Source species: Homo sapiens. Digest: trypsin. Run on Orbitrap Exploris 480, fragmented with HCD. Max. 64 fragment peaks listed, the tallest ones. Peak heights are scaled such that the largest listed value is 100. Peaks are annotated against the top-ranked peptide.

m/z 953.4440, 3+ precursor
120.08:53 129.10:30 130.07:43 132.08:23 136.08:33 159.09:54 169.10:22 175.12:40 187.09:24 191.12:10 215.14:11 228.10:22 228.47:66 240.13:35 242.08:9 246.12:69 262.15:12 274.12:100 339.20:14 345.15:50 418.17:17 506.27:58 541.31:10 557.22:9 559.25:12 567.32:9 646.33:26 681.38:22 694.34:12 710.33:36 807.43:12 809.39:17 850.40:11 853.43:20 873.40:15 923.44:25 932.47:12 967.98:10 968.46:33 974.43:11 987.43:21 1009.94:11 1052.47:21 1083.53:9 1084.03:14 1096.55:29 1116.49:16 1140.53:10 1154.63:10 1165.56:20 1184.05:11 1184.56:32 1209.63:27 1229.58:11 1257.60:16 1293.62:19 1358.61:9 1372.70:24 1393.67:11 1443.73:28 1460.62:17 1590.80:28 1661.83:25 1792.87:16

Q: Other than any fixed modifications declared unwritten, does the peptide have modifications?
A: No.

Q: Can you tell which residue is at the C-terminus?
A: R (arginine).

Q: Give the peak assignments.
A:
mz,ion
120.08,immonium F
136.08,immonium Y
159.09,immonium W
175.12,y1
246.12,a2
274.12,b2
345.15,b3
681.38,y5
853.43,y7
923.44,y16-H2O^2
932.47,y16^2
967.98,y17^2
968.46,y8
1096.55,y9
1140.53,y20^2
1184.05,y21^2
1209.63,y10
1257.60,y22^2
1372.70,y11
1443.73,y12
1590.80,y13
1661.83,y14
1792.87,y15

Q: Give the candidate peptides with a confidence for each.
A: {"SWAFSDTEAAMAFAYLKDGDVMLYR": "99%"}
Likely also present: GSDWLGDQDAIHYMTEQAPAAVVELENYGM[Oxidation]PFSR [z=4] - y2 262.15, y4 506.27, b5 559.25, y6 710.33, y7 873.40, y8 987.43, y11 1358.61